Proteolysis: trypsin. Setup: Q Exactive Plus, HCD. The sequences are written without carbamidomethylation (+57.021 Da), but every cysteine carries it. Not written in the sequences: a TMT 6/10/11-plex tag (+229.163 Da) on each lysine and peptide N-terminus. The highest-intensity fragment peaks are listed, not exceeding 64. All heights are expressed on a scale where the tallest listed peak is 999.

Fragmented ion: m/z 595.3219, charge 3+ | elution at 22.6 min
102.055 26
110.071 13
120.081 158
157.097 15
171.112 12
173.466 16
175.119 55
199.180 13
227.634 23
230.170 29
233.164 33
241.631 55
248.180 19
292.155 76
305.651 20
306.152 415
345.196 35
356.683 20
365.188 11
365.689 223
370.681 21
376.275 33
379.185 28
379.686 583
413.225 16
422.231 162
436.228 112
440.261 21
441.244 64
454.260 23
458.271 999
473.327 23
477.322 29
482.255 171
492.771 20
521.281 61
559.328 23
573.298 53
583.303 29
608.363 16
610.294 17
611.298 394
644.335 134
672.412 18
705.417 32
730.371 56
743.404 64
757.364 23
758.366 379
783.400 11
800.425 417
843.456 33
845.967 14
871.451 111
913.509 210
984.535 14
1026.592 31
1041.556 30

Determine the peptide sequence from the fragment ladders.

The 3+ precursor ion, m/z 595.3219, has neutral mass 1782.944 Da.

y ladder, read from the C-terminal end, beginning with water plus a proton (19.018):
y1 175.119: +156.101 = R
y(n) 458.271: +283.152 = a gap, perhaps P + W
y(n) 573.298: +115.027 = D
y(n) 644.335: +71.037 = A
y(n) 743.404: +99.069 = V
y(n) 800.425: +57.021 = G
y(n) 913.509: +113.084 = L/I
y(n) 1026.592: +113.083 = L/I
Beyond the last y ion, up to the whole peptide (MH+): 757.36 = a gap (residues unknown)

b series, reading in from the N-terminus, initial value a proton (1.007):
b1 345.196: +344.189 = D with the terminal +229.16
b2 482.255: +137.059 = H
b3 611.298: +129.043 = E
b4 758.366: +147.068 = F
b5 871.451: +113.085 = L/I
b6 984.535: +113.084 = L/I
b7 1041.556: +57.021 = G

So far the sequence reads DHEFLLGVAD[283.152]R, with masses in place of the unread parts. L stands for leucine or isoleucine, which have the same mass.

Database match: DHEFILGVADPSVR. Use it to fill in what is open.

283.152: PSV, 283.153 by calculation
Whole peptide: calculated 1782.947 Da, measured 1782.944.

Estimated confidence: firm, 99%
Peak assignments: y(1) 175.119 | y(4) 458.271 | y(5) 573.298 | y(6) 644.335 | y(7) 743.404 | y(8) 800.425 | y(9) 913.509 | y(10) 1026.592 | b(1) 345.196 | b(2) 482.255 | b(2)++ 241.631 | b(3) 611.298 | b(3)++ 306.152 | b(4) 758.366 | b(4)++ 379.686 | b(5) 871.451 | b(5)++ 436.228 | b(6) 984.535 | b(6)++ 492.771 | b(7) 1041.556 | b(7)++ 521.281 | y(4)-H2O 440.261 | y(4)-NH3 441.244 | y(8)-NH3 783.400 | b(4)-H2O++ 370.681 | a(2) 454.260 | a(3) 583.303 | a(4) 730.371 | a(5) 843.456 | GV internal 157.097 | LG internal 171.112 | imm. E 102.055 | imm. H 110.071 | imm. F 120.081 | intact tag 230.170